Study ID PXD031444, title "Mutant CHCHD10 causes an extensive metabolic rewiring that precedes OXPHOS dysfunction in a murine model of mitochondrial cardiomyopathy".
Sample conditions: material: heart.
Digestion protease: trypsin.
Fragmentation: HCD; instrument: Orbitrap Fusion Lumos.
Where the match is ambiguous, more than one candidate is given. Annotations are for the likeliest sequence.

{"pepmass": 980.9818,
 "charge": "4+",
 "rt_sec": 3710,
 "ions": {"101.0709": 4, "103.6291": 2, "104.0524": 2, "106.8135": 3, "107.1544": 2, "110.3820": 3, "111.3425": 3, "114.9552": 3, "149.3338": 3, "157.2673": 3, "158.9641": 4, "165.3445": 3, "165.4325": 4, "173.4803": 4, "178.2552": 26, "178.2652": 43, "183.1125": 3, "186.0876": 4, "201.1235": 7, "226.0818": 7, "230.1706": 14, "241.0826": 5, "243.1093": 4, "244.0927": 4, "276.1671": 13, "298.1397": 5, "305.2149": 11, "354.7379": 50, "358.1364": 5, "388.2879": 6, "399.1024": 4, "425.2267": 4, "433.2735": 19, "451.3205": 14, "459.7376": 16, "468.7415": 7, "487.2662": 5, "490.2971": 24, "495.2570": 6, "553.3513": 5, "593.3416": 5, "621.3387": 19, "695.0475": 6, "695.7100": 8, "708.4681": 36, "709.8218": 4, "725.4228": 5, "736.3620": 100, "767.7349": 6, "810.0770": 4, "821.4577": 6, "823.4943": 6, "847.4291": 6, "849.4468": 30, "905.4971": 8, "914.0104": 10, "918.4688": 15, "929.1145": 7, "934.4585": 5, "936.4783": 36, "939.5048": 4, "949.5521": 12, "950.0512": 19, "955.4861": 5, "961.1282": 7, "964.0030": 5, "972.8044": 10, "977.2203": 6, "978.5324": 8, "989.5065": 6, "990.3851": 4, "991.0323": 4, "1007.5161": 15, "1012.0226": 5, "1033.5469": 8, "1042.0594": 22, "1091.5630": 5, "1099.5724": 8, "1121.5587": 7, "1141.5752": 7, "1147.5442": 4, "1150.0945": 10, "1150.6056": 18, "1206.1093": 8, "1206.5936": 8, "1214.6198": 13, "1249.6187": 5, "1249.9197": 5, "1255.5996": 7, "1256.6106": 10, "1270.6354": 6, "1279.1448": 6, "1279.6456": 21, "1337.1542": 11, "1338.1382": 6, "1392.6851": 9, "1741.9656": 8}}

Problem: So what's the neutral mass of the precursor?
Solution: 3919.898 Da; that is (m/z − 1.00728) times 4.

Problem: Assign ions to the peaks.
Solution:
  451.32 y1 +K[+304.2071]
  708.47 y3 +TR
  354.74 y3²⁺
  823.49 y4 +D
  725.42 y9²⁺
  1042.06 y14²⁺
  695.05 y14³⁺
  1099.57 y15²⁺ +D
  1150.09 y16²⁺ +T
  1214.62 y17²⁺ +E
  810.08 y17³⁺
  1279.14 y18²⁺ +E
  433.27 b1 +[+304.2071]-Q
  490.30 b2 +G
  621.34 b3 +M
  736.36 b4 +D
  849.45 b5 +L
  936.48 b6 +S
  1007.52 b7 +A
  1121.56 b8 +N
  1249.62 b9 +Q
  1033.55 y14-NH3²⁺
  1141.58 y16-NH3²⁺
  1206.11 y17-NH3²⁺
  1270.64 y18-NH3²⁺
  918.47 b6-H2O
  989.51 b7-H2O
  593.34 a3
  821.46 a5
  183.11 internal-LS-H2O
  186.09 internal-AN
  201.12 internal-LS
  243.11 internal-NQ
  244.09 internal-QD
  358.14 internal-NQD
  101.07 Q immonium
  104.05 M immonium
  305.21 intact tag
  1150.61 y16²⁺ iso1

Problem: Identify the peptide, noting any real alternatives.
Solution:
* [+304.2071]-QGMDLSANQDEETDQETFQLEIDRDTRK[+304.2071], probability 0.99

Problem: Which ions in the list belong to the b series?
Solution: b1, b2, b3, b4, b5, b6, b7, b8 and b9.

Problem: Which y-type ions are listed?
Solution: y1, y3, y4, y9, y14, y15, y16, y17 and y18.

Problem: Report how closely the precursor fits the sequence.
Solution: The error is -0.3 ppm, given a calculated m/z of 980.9821.